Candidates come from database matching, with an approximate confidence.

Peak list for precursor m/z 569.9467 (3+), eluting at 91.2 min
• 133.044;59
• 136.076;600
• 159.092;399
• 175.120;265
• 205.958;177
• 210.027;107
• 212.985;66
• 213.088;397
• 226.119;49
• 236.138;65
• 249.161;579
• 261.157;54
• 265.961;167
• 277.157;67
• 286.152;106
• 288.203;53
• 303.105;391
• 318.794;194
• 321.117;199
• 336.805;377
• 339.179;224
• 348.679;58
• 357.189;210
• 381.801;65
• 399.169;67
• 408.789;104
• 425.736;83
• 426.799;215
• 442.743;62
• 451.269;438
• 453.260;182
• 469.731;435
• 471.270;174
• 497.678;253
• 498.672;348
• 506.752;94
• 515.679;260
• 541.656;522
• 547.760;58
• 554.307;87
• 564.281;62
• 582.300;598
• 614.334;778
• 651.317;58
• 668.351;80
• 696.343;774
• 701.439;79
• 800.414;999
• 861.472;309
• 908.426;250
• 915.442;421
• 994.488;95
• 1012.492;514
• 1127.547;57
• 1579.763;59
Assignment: ERAPQNPDWYYIR (prob. 99%)
Calculated mass: 1706.8165 Da
Backbone bonds with an ion: 10 of 12
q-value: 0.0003
Residues whose order the peaks leave open: E1-R2, P4-Q5
Peak annotations: y1 (175.12); y2 (288.20); y3 (451.27); y4 (614.33); y5 (800.41); y6 (915.44); y7 (1012.49); y7^2 (506.75); b2 (286.15); b3 (357.19); b5 (582.30); b6 (696.34); b6^2 (348.68); b8 (908.43); b9^2 (547.76); y7-H2O (994.49); b3-H2O (339.18); a5 (554.31); a6 (668.35); precursor-NH3^3 (564.28); PD internal (213.09); PQ internal (226.12); YI-CO internal (249.16); YI internal (277.16); PDW internal (399.17); RAPQ internal (453.26); Imm-Y (136.08); Imm-W (159.09)

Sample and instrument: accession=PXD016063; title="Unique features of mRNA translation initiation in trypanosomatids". The study's record names Leishmania tarentolae and Trypanosoma cruzi strain CL Brener. Peptides were generated by digestion with trypsin. Run on Q Exactive.